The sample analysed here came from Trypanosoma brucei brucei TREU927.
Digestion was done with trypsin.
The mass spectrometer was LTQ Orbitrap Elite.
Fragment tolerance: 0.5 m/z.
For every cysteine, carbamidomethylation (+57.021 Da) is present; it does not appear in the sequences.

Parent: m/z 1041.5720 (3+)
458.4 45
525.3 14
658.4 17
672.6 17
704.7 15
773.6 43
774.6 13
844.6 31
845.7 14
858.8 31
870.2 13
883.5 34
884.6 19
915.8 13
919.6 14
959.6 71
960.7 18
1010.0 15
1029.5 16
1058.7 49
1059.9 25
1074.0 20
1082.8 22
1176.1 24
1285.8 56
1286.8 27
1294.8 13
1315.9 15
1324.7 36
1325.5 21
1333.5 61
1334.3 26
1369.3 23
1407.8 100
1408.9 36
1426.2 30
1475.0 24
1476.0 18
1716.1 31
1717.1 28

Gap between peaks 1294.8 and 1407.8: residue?
Observed difference: 113.0. Matching residue: leucine or isoleucine (L/I). Residue mass: 113.1.

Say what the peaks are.
458.4  y4
672.6  y6
773.6  y7
844.6  y8
959.6  y9
1058.7  y10
1285.8  y12
1716.1  y16
858.8  y16++
883.5  b7
1294.8  b11
1407.8  b12
704.7  b12++
870.2  b15++
919.6  b16++
1082.8  b19++
1176.1  b21++
1475.0  b27++
1333.5  y24++ or b24++
845.7  y8 M+1
884.6  b7 M+1
960.7  y9 M+1
1059.9  y10 M+1
1286.8  y12 M+1
1408.9  b12 M+1
1717.1  y16 M+1

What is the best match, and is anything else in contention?
FGRPYYVPNSLLPAYVNLVDATTIALVR
Probability: 0.99

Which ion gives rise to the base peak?
mz=1407.8; ion=b12; description=the first 12 residues (FGRPYYVPNSLL), charge 1+

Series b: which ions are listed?
b7, b11, b12, b15, b16, b19, b21 and b27.

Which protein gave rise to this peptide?
Uncharacterized protein (Tb11.55.0016, Q386Z1), residues 227 to 254.